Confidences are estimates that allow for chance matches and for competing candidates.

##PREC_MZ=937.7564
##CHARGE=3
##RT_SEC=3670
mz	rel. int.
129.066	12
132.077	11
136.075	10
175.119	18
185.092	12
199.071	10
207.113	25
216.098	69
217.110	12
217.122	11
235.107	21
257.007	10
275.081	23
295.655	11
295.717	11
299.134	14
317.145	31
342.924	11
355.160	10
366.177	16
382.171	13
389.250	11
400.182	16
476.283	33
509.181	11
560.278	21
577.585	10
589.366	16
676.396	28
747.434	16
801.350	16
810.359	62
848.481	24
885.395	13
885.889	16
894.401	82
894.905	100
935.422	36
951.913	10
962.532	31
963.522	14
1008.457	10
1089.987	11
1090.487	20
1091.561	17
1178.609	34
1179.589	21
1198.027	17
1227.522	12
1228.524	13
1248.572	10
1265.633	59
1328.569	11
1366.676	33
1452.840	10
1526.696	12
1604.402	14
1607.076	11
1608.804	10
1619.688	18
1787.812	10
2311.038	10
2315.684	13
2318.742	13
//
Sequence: TNTTGSAYLDPAPGHTYEPYDNAGGNK
Confidence: 90%
Mods: none
Monoisotopic mass: 2810.2420 Da
Bond coverage: 11 of 26
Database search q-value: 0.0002
Observed mass: 2810.247 Da
Order not shown by the fragments: T1-N2, T4-A7, P11-A12, P13-H15, Y17-E18, P19-D21, N22-K27
Peak annotations: 136.075 [Imm-Y]; 199.071 [b2-NH3]; 216.098 [b2]; 299.134 [b3-H2O]; 317.145 [b3]; 400.182 [b4-H2O]; 560.278 [y6]; 801.350 [y15-H2O++]; 810.359 [y15++]; 885.395 [y17-H2O++]; 885.889 [y17-NH3++]; 894.401 [y17++]; 894.905 [y17++ M+1]; 935.422 [y9]; 951.913 [y18++]; 1008.457 [y19++]; 1089.987 [y20++]; 1090.487 [y20++ M+1]; 1227.522 [y11]; 1228.524 [y11 M+1]; 1328.569 [y12]; 1619.688 [y15]; 1787.812 [y17]
Probably co-isolated: SFNC(cam)TSSENTASLSTLR (2+), giving 175.119 [y1]; 235.107 [b2]; 389.250 [y3]; 476.283 [y4]; 509.181 [b4]; 589.366 [y5]; 676.396 [y6]; 747.434 [y7]; 848.481 [y8]; 1091.561 [y10]; 1265.633 [y12]; 1366.676 [y13]

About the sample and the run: Organism(s): Phaffia rhodozyma. The sample: strain: CBS 6938; genotype: wild type; material: cells; time: 12 h culture; extract: K-ε-GG ubiquitin remnant peptide enrichment. The digest was prepared with trypsin. Tandem mass spectra were obtained on Q Exactive HF-X by means of HCD fragmentation.